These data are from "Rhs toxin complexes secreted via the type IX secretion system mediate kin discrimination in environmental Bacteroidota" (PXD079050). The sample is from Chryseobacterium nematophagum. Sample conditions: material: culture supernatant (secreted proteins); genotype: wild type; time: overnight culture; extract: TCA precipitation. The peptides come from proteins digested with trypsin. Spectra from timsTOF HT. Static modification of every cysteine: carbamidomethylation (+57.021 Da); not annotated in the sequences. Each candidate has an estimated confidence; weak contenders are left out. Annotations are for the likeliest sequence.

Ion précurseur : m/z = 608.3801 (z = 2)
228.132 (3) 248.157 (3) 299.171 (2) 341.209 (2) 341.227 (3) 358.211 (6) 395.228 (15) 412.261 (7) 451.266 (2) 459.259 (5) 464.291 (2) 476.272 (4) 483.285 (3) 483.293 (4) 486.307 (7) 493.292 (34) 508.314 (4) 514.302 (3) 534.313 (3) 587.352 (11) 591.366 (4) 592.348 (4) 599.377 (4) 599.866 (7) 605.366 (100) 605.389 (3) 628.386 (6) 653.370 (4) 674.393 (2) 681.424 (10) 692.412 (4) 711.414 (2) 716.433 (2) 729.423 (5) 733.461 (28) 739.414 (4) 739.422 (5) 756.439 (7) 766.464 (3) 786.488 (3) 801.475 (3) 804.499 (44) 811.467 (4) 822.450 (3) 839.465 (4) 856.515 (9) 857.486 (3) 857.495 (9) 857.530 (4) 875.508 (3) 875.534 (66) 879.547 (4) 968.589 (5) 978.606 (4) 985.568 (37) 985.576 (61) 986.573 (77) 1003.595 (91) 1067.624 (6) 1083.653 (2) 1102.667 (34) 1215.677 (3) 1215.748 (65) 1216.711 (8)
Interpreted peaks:
  395.228 y3
  508.314 y4
  605.366 y5
  733.461 y6
  804.499 y7
  875.534 y8
  1003.595 y9
  1102.667 y10
  412.261 b4
  483.293 b5
  968.589 b9
  587.352 y5-H2O
  716.433 y6-NH3
  786.488 y7-H2O
  857.530 y8-H2O
  985.576 y9-H2O
  986.573 y9-NH3
  493.292 y9-H2O^2
  599.377 prec-H2O^2
  599.866 prec-NH3^2
  1215.748 prec
  299.171 int(VQA)
  358.211 int(PLF)
  459.259 int(PLFT)
  486.307 int(KPLF)
Best candidate: IVQAAKPLFTK
ID confidence: firm, 99%
Other contenders: nothing close
Mods: none | Chemical formula: C58H98N14O14 | Error: +5.7 ppm | Intensity explained: 78% | Backbone bonds with an ion: 9 of 10 | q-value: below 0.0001 | Source protein: Outer membrane protein assembly factor BamD (bamD, A0A3M7TGE9) | Position in protein: 684-694 | Organism: Chryseobacterium nematophagum